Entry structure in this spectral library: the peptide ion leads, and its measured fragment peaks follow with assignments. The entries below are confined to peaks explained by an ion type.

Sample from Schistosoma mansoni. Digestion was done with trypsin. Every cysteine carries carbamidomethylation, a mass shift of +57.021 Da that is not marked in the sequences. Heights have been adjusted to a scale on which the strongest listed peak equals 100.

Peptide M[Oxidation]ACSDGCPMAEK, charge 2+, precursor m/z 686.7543
129.10,69 [y1-H2O]
130.09,13 [y1-NH3]
133.04,16 [immonium C(cam)]
147.11,22 [y1]
191.09,93 [a2]
219.08,23 [b2]
258.15,15 [y2-H2O]
300.14,10 [internal PMA]
315.11,22 [b3-CH4SO]
347.19,11 [y3]
379.11,16 [b3]
429.18,20 [internal PMAE]
575.29,100 [y5]
792.34,51 [y7]
994.40,54 [y9]
1154.43,28 [y10]
Assignment confidence: very high